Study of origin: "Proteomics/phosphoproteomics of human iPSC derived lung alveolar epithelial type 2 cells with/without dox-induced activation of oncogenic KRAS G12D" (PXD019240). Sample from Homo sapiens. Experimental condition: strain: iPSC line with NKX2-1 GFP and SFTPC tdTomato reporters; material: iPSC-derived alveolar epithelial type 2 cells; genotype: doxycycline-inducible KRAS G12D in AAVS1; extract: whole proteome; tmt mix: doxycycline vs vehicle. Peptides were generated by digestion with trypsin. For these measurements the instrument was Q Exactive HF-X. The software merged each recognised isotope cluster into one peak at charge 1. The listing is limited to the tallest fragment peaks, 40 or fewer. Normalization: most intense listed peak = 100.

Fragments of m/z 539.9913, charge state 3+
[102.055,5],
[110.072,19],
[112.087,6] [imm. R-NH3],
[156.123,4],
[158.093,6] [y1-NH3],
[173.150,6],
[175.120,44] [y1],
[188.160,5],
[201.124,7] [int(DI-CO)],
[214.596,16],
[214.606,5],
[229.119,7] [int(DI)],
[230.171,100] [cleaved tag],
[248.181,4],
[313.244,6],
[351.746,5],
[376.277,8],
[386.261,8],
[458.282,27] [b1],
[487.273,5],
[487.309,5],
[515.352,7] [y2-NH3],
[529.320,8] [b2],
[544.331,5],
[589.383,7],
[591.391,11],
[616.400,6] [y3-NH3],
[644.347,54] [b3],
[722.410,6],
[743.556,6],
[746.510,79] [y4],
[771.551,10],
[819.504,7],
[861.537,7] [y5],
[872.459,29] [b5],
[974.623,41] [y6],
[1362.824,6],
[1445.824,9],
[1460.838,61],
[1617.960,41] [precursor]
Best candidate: [+229.1629]-K[+100.0160]ADIDLTK[+229.1629]R [very likely, 90%]
Mods: a TMT 6/10/11-plex tag on the N-terminus, succinylation on K1 and a TMT 6/10/11-plex tag on K8
Molecular formula: C65[13C]8H126N16[15N]2O22
Bond coverage: 6 of 8
Taxon: Homo sapiens
Stretches of unproven order: L6-K8